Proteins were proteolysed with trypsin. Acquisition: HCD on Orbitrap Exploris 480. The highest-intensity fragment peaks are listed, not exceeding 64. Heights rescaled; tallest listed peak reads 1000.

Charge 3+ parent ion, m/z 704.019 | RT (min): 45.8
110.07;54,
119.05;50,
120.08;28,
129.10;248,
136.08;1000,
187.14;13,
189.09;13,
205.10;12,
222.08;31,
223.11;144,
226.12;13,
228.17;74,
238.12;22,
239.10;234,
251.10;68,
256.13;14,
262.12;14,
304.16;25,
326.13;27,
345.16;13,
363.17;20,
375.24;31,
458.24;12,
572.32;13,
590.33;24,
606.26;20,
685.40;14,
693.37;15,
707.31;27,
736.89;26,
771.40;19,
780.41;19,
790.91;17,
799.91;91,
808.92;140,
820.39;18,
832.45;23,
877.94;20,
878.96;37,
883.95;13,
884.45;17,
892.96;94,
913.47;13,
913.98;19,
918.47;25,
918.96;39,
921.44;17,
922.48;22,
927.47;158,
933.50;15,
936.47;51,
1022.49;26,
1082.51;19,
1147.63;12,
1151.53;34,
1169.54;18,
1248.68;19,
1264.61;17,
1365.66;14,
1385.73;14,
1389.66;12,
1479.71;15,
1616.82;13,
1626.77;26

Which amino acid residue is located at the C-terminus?
Glycine (G).

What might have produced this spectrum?
VKFNTIETTLTHSSGPASYG
Probability correct: 98%
Also possible: none

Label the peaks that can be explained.
136.08 (imm. Y), 239.10 (y(2)), 927.47 (b(18)-H2O++), 223.11 (SY-CO internal), 808.92 (b(15)++), 892.96 (b(17)++), 799.91 (b(15)-H2O++), 228.17 (b(2)), 251.10 (SY internal), 110.07 (imm. H), 936.47 (b(18)++), 375.24 (b(3)), 120.08 (imm. F), 326.13 (y(3)), 736.89 (b(13)++), 590.33 (b(5)), 832.45 (b(7)), 238.12 (PAS-H2O internal), 363.17 (FNT internal), 1248.68 (b(11)), 771.40 (b(14)-H2O++), 780.41 (b(14)++), 884.45 (b(17)-NH3++), 693.37 (b(12)++), 933.50 (b(8)), 256.13 (PAS internal), 1385.73 (b(12)), 262.12 (FN internal), 685.40 (b(6)-H2O), 572.32 (b(5)-H2O), 226.12 (GPA internal), 1616.82 (b(15)), 345.16 (FNT-H2O internal), 883.95 (b(17)-H2O++), 1147.63 (b(10))

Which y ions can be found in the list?
y2 and y3.